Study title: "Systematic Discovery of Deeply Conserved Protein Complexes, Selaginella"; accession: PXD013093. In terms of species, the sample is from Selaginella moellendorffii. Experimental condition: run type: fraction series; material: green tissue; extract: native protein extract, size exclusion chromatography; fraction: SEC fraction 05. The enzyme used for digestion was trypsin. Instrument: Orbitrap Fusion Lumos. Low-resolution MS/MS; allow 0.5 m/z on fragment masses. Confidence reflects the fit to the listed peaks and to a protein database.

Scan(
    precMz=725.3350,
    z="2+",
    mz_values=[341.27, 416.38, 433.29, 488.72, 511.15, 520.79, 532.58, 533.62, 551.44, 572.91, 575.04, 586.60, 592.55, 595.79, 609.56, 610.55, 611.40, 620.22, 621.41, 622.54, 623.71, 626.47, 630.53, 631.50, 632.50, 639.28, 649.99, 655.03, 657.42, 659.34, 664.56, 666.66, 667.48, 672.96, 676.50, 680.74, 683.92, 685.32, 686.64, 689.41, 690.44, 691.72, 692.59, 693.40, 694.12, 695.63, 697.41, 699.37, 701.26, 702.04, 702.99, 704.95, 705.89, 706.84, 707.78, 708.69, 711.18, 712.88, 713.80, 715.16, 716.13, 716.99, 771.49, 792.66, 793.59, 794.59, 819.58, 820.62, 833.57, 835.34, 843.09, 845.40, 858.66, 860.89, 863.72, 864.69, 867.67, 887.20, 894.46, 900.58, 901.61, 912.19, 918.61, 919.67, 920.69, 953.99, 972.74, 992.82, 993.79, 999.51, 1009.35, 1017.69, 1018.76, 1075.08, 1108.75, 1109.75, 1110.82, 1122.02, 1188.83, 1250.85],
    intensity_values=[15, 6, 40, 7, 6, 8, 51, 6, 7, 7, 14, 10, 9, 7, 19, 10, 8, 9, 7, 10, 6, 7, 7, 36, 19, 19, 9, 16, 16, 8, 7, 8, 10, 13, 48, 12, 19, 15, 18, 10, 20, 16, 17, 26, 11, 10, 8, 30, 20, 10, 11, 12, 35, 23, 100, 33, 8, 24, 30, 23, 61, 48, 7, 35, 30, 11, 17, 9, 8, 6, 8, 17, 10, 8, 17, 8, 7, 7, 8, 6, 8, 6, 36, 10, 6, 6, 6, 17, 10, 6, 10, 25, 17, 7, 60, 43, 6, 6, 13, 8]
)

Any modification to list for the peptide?
Yes. Mods: oxidation on M5.

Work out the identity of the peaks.
y4-NH3 416.38, y4 433.29, y5 532.58, y5 isotope 533.62, y6 631.50, y6 isotope 632.50, precursor-H2O++ 716.13, b7 819.58, b7 isotope 820.62, b8-H2O 900.58, b8-NH3 901.61, b8 918.61, b8 isotope 919.67, y9 992.82, y9 isotope 993.79, b9 1017.69, b9 isotope 1018.76, b11 1188.83, y11 1250.85

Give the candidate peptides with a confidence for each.
1) AQEEM[Oxidation]DVVVGNSR - 99%

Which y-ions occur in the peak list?
y4, y5, y6, y9 and y11.